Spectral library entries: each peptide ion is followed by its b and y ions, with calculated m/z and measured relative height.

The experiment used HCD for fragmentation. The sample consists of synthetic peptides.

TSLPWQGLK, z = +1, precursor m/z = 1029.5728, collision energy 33
* Mz 147.113 Int 3 "y1+"
* Mz 189.087 Int 2 "b2+"
* Mz 260.197 Int 1 "y2+"
* Mz 302.171 Int 2 "b3+"
* Mz 317.218 Int 12 "y3+"
* Mz 399.224 Int 4 "b4+"
* Mz 445.277 Int 24 "y4+"
* Mz 585.303 Int 2 "b5+"
* Mz 631.356 Int 10 "y5+"
* Mz 713.362 Int 3 "b6+"
* Mz 728.409 Int 100 "y6+"
* Mz 770.383 Int 4 "b7+"
* Mz 841.493 Int 11 "y7+"
* Mz 883.467 Int 1 "b8+"
* Mz 928.525 Int 2 "y8+"

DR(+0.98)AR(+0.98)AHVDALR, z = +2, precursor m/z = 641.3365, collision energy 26
* Mz 175.119 Int 32 "y1+"
* Mz 273.119 Int 11 "b2+"
* Mz 344.156 Int 24 "b3+"
* Mz 359.240 Int 33 "y3+"
* Mz 391.219 Int 9 "y7++"
* Mz 469.762 Int 12 "y8++"
* Mz 474.267 Int 9 "y4+"
* Mz 505.281 Int 95 "y9++"
* Mz 583.823 Int 36 "y10++"
* Mz 710.394 Int 45 "y6+"
* Mz 781.432 Int 100 "y7+"
* Mz 923.433 Int 8 "b8+"
* Mz 938.517 Int 10 "y8+"
* Mz 1009.554 Int 38 "y9+"

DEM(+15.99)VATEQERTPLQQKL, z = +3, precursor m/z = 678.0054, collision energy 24
* Mz 245.077 Int 15 "b2+"
* Mz 260.197 Int 5 "y2+"
* Mz 388.255 Int 2 "y3+"
* Mz 392.112 Int 35 "b3+"
* Mz 491.181 Int 11 "b4+"
* Mz 492.303 Int 2 "y8++"
* Mz 556.825 Int 2 "y9++"
* Mz 562.218 Int 4 "b5+"
* Mz 620.854 Int 6 "y10++"
* Mz 653.783 Int 1 "b11++"
* Mz 663.265 Int 1 "b6+"
* Mz 685.375 Int 9 "y11++"
* Mz 726.451 Int 2 "y6+"
* Mz 735.899 Int 37 "y12++"
* Mz 771.418 Int 100 "y13++"
* Mz 820.952 Int 60 "y14++"
* Mz 894.470 Int 38 "y15++"

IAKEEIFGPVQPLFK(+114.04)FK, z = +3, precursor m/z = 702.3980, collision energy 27
* Mz 147.113 Int 1 "y1+"
* Mz 185.128 Int 3 "b2+"
* Mz 294.181 Int 4 "y2+"
* Mz 442.266 Int 2 "b4+"
* Mz 444.745 Int 3 "b8++"
* Mz 447.266 Int 25 "y6++"
* Mz 493.271 Int 7 "b9++"
* Mz 511.295 Int 2 "y7++"
* Mz 536.319 Int 6 "y3+"
* Mz 542.805 Int 5 "b10++"
* Mz 571.309 Int 6 "b5+"
* Mz 606.835 Int 5 "b11++"
* Mz 609.356 Int 6 "y9++"
* Mz 637.866 Int 5 "y10++"
* Mz 683.388 Int 14 "y4+"
* Mz 684.393 Int 13 "b6+"
* Mz 711.401 Int 3 "y11++"
* Mz 711.903 Int 2 "b13++"
* Mz 796.472 Int 7 "y5+"
* Mz 831.461 Int 12 "b7+"
* Mz 832.464 Int 4 "y13++"
* Mz 888.483 Int 26 "b8+"
* Mz 893.524 Int 100 "y6+"
* Mz 961.033 Int 3 "y15++"
* Mz 996.551 Int 2 "y16++"
* Mz 1021.583 Int 9 "y7+"
* Mz 1084.604 Int 14 "b10+"
* Mz 1120.651 Int 3 "y8+"
* Mz 1212.662 Int 8 "b11+"
* Mz 1217.704 Int 1 "y9+"
* Mz 1274.726 Int 1 "y10+"

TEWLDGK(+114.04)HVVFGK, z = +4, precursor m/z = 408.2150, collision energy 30
* Mz 147.113 Int 49 "y1+"
* Mz 204.134 Int 71 "y2+"
* Mz 231.098 Int 66 "b2+"
* Mz 275.173 Int 5 "y5++"
* Mz 310.184 Int 19 "y7+++"
* Mz 343.703 Int 15 "y6++"
* Mz 351.203 Int 100 "y3+"
* Mz 417.177 Int 14 "b3+"
* Mz 450.271 Int 55 "y4+"
* Mz 464.772 Int 38 "y7++"
* Mz 493.283 Int 45 "y8++"
* Mz 549.340 Int 34 "y5+"
* Mz 550.796 Int 52 "y9++"
* Mz 607.338 Int 42 "y10++"
* Mz 686.398 Int 47 "y6+"